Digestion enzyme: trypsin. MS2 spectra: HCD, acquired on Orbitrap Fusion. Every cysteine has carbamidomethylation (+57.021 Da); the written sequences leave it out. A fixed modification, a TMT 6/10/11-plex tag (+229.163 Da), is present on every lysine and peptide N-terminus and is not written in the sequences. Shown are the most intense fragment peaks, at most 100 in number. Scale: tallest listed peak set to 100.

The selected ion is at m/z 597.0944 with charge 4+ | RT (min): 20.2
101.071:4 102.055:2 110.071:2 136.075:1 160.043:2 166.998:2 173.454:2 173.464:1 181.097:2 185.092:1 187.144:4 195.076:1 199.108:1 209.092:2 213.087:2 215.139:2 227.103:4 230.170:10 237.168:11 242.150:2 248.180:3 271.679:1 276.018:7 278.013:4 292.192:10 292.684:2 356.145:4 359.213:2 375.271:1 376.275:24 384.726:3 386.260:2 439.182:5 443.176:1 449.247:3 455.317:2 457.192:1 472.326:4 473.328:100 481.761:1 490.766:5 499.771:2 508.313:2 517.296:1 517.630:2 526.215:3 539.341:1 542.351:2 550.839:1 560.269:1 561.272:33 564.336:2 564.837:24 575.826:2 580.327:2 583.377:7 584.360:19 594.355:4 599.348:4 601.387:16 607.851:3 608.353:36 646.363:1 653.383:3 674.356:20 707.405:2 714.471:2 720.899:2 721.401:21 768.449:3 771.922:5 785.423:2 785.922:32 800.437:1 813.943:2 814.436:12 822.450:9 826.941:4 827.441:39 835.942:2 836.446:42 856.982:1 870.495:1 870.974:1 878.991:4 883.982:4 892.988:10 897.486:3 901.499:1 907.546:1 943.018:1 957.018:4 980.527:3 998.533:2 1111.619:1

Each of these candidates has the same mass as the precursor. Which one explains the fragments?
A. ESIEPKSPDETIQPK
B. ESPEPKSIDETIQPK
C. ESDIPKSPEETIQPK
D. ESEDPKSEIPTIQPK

C
Matching b and y ions: 12 for A, 11 for B, 15 for C and 10 for D.

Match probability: 0.99
Peak identities: 376.275 = y_1, 473.328 = y_2, 237.168 = y_2^2+, 601.387 = y_3, 714.471 = y_4, 359.213 = b_1, 561.272 = b_3, 674.356 = b_4, 564.837 = b_6^2+, 608.353 = b_7^2+, 721.401 = b_9^2+, 785.922 = b_10^2+, 836.446 = b_11^2+, 892.988 = b_12^2+, 957.018 = b_13^2+, 455.317 = y_2-H2O, 583.377 = y_3-H2O, 584.360 = y_3-NH3, 292.684 = y_3-NH3^2+, 599.348 = b_7-H2O^2+, 827.441 = b_11-H2O^2+, 883.982 = b_12-H2O^2+, 646.363 = a_4, 185.092 = internal SP, 187.144 = internal TI-CO, 199.108 = internal PE-CO, 209.092 = internal PE-H2O, 215.139 = internal TI, 227.103 = internal PE, 242.150 = internal IQ, 356.145 = internal PEE, 443.176 = internal SPEE, 457.192 = internal PEET, 542.351 = internal PKS, 768.449 = internal PKSPE, 897.486 = internal PKSPEE, 101.071 = imm. Q, 102.055 = imm. E, 230.170 = intact tag